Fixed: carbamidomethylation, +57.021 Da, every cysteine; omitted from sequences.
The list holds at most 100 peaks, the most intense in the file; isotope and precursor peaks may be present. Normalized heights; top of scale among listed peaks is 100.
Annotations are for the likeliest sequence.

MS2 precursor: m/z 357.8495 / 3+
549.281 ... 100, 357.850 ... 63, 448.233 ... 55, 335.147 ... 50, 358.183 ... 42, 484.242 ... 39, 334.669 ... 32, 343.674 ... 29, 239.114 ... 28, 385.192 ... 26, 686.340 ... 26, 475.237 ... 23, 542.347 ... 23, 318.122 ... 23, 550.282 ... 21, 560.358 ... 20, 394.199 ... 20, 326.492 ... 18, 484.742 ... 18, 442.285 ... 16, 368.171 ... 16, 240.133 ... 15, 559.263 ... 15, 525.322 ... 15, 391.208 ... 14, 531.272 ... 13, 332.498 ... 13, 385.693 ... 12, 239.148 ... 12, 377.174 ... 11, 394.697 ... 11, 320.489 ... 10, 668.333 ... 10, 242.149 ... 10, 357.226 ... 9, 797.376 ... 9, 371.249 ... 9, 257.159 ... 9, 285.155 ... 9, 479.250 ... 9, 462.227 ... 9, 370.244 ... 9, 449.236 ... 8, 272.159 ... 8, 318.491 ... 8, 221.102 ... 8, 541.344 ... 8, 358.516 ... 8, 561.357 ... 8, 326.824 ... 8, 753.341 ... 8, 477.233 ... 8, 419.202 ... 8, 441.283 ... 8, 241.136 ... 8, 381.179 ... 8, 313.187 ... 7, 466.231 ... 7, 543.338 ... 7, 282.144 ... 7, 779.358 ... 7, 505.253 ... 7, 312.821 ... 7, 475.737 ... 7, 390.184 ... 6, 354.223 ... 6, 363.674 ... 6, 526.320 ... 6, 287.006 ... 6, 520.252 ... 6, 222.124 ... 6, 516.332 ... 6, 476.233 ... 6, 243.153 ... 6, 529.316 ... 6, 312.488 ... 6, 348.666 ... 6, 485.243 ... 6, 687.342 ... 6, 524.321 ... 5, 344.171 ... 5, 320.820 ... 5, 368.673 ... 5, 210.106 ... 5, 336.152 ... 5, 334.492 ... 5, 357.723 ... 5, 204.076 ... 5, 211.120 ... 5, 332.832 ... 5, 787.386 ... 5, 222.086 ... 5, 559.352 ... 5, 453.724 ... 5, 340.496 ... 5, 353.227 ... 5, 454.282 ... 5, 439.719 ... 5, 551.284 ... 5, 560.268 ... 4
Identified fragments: y2 335.147, y3 448.233, y4 549.281, y5 686.340, y5^2+ 343.674, y6 787.386, y6^2+ 394.199, y7^2+ 479.250, b2 285.155, y2-NH3 318.122, y4-H2O 531.272, y5-H2O 668.333, y5-H2O^2+ 334.669, y6-H2O^2+ 385.192, b4-H2O 505.253, a2 257.159, precursor^3+ 357.850, y2 isotope 336.152, precursor^3+ isotope 358.183, precursor^3+ 2nd isotope 358.516, y6-H2O^2+ isotope 385.693, y6^2+ isotope 394.697, y3 isotope 449.236, y4 isotope 550.282, y4 2nd isotope 551.284, y5 isotope 687.342
Best match: NK(ac)THTLCR
Estimated confidence: near certain, 99%
Modifications: acetylation on K2 | Chemical formula: C43H74N16O14S | Cleavages seen: 6 of 7 | Protein: Large ribosomal subunit protein eL37 (RPL37, P61927) | Organism: Homo sapiens

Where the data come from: Source organism: Homo sapiens. The sample: strain: HepG2; material: cells; health: hepatoblastoma; genotype: wild type; extract: lysine acetylation peptide enrichment (pan anti-Kac). Proteolysis was carried out with trypsin. Instrument used: Q Exactive HF. Fragmentation used: HCD.